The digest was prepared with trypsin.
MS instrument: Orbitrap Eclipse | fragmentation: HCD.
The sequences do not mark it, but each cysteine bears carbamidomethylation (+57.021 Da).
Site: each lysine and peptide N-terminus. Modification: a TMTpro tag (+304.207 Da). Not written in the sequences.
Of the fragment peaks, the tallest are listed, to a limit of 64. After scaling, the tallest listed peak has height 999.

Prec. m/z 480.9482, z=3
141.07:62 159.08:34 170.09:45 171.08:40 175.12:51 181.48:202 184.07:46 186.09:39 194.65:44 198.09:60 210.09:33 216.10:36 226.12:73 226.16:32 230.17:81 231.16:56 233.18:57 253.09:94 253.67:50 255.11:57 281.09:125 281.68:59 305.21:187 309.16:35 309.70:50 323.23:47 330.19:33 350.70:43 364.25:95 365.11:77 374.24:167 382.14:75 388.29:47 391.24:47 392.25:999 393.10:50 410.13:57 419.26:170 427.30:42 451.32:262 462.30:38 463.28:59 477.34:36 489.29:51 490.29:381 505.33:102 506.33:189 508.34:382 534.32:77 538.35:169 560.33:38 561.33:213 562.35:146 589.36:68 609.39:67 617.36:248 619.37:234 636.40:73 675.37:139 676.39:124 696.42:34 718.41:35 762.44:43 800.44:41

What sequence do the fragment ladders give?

The 3+ precursor at m/z 480.9482 corresponds to a neutral mass of 1439.823 Da.

y ions, from the C-terminus, starting at water plus a proton (19.018):
y1 451.32: +432.30 = K(+304.21)
y2 508.34: +57.02 = G
y3 636.40: +128.06 = Q
Last y ion to MH+: 804.43 = an unassigned stretch

The b ladder begins at 1.007 (a proton) and is read from the N-terminus:
b1 392.25: +391.24 = S with the terminal +304.21
b3 617.36: +225.11 = a gap, perhaps P + Q
b4 718.41: +101.05 = T

Given the precursor mass, the b ion at 718.41 and the y ion at 636.40 break bonds that are 87.03 apart: S

What the steps support is S<gap 225.11>TSQGK; they leave the rest open.

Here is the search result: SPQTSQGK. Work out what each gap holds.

PQ weighs 225.111, for the gap of 225.11.
Whole peptide: calculated 1439.823 Da, measured 1439.823.

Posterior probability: 99%
Peaks accounted for: 226.16 -> y1^2+, 305.21 -> whole tag, 364.25 -> a1, 392.25 -> b1, 451.32 -> y1, 508.34 -> y2, 589.36 -> a3, 617.36 -> b3, 619.37 -> y3-17, 636.40 -> y3, 718.41 -> b4